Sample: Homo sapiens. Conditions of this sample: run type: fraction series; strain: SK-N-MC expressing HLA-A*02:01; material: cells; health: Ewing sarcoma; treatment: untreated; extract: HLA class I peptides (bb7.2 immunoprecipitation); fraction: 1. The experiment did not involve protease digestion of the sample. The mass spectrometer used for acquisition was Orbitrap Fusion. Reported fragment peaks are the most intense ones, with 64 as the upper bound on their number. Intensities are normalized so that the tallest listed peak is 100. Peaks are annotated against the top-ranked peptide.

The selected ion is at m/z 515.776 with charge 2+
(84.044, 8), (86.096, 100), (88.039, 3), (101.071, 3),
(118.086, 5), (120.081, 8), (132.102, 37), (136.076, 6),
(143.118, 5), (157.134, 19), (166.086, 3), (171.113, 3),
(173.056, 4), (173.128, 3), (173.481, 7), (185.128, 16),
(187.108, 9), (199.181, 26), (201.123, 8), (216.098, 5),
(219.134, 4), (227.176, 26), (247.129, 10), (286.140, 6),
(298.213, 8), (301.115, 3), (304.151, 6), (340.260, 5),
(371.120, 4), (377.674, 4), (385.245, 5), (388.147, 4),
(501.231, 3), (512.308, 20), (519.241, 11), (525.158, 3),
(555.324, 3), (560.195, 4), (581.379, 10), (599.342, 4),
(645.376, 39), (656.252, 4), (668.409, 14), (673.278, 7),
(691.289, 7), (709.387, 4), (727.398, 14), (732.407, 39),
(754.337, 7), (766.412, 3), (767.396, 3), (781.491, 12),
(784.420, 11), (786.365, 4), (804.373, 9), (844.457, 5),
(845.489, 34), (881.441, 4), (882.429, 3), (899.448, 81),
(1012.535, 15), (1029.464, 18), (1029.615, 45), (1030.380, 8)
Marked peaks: 84.04 Q-NH3 immonium | 86.10 L/I immonium | 88.04 D immonium | 101.07 Q immonium | 132.10 y1 | 143.12 internal-LG-CO | 171.11 internal-LG | 173.06 internal-GD | 199.18 a2 | 216.10 internal-SQ | 227.18 b2 | 247.13 y2 | 286.14 y3-H2O | 301.12 internal-QGD | 304.15 y3 | 340.26 b3 | 388.15 internal-GDSQ | 501.23 y5-H2O | 512.31 b5 | 519.24 y5 | 599.34 b6 | 673.28 y7-H2O | 691.29 y7 | 709.39 b7-H2O | 727.40 b7 | 766.41 b8-H2O | 767.40 b8-NH3 | 784.42 b8 | 786.37 y8-H2O | 804.37 y8 | 881.44 b9-H2O | 882.43 b9-NH3 | 899.45 b9
Leading candidate: ILLGDSQGDL
Reliability: confident, 99%
Calculated mass: 1029.5342 Da; Explained intensity: 54%; Bond coverage: 7 of 9; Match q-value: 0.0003; Protein: Cytosolic 5'-nucleotidase 3A (NT5C3A, Q9H0P0); Organism: Homo sapiens; Order not shown by the fragments: G4-D5